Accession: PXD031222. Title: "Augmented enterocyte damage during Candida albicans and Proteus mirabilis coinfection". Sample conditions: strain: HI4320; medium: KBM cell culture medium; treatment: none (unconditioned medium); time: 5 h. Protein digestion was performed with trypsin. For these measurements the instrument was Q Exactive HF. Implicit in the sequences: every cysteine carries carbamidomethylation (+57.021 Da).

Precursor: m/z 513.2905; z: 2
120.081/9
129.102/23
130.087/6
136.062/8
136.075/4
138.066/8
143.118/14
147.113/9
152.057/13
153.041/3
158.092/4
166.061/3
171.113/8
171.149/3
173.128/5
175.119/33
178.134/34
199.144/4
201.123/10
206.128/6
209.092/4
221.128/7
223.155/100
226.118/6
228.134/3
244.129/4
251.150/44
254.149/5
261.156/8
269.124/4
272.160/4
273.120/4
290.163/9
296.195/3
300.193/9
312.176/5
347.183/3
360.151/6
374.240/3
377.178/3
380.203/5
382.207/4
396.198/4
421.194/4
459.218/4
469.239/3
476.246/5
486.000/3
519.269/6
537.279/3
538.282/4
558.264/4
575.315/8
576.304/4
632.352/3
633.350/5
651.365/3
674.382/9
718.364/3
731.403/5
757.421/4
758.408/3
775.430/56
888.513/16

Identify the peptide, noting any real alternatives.
HITVVVSDR, 0.99

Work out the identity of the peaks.
mz,ion
158.092,y1-NH3+
171.149,VV-CO internal
173.128,TV-CO internal
175.119,y1+
199.144,VV internal
201.123,TV internal
223.155,a2+
251.150,b2+
273.120,y2-NH3+
300.193,TVV internal
360.151,y3-NH3+
377.178,y3+
459.218,y4-NH3+
476.246,y4+
575.315,y5+
674.382,y6+
757.421,y7-H2O+
758.408,y7-NH3+
775.430,y7+
888.513,y8+

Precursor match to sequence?
m/z (calc) = 513.2905; error = -0.1 ppm.

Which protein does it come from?
Large ribosomal subunit protein uL22 (rplV, B4F1I9, Proteus mirabilis), residues 102 to 110.

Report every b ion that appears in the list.
b2.